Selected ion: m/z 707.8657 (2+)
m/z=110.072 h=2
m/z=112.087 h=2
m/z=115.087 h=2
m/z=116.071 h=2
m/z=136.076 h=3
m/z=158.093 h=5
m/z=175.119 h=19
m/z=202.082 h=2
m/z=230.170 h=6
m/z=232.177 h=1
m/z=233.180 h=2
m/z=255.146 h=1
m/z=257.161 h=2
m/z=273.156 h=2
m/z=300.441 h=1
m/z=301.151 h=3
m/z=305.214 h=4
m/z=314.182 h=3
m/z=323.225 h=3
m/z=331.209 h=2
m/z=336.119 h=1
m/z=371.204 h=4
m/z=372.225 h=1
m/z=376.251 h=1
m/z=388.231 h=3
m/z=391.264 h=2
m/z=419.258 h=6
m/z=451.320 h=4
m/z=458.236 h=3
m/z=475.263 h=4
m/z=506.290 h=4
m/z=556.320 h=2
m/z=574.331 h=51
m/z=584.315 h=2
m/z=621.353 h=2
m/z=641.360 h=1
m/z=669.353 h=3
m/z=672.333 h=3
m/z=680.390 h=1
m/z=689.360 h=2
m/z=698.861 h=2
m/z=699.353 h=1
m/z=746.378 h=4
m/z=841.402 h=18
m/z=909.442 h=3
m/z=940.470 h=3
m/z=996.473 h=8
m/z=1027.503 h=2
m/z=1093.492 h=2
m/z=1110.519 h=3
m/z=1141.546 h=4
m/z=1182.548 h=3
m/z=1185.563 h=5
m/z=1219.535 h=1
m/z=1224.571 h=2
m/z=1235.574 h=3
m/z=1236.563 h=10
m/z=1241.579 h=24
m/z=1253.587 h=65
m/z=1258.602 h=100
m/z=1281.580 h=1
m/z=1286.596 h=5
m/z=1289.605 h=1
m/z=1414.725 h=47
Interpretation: (tmtpro)-NSYGDVSGGVR - very strong
PTMs: a TMTpro tag on the N-terminus; Elemental formula: C53[13C]7H96N16[15N]2O21; Calculated monoisotopic mass: 1413.7173 Da; Precursor error: -0.3 ppm; Intensity explained: 46%; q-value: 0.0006; Organism: Homo sapiens; Measured neutral mass: 1413.717 Da; Specificity: one end was not made by the enzyme; Order taken from the database: none
Fragment annotation: y6 at 574.331 | precursor at 1414.725 | y1 at 175.119 | b5 at 841.402 | y10 at 996.473 | b1 at 419.258 | y1-NH3 at 158.093 | cleaved tag at 305.214 | y5 at 475.263 | y8 at 746.378 | y4-NH3 at 371.204 | b2 at 506.290 | b9 at 1141.546 | y9 at 909.442 | int(VSGG) at 301.151 | y4 at 388.231 | b3 at 669.353 | b6 at 940.470 | y3-NH3 at 314.182 | y5-NH3 at 458.236 | y7-NH3 at 672.333 | imm. Y at 136.076 | y7 at 689.360 | y2-NH3 at 257.161 | precursor-H2O++ at 698.861 | imm. R-NH3 at 112.087 | y3 at 331.209 | int(SGG) at 202.082 | b7 at 1027.503 | y6-H2O at 556.320 | a1 at 391.264 | a3 at 641.360 | int(YGD) at 336.119 | precursor-NH3++ at 699.353

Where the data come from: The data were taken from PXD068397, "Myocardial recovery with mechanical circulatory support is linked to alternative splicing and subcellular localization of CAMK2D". The material is from Homo sapiens. The peptides come from proteins digested with trypsin. Instrument | Q Exactive HF-X. Note that fragments of known charge are reported as if singly charged.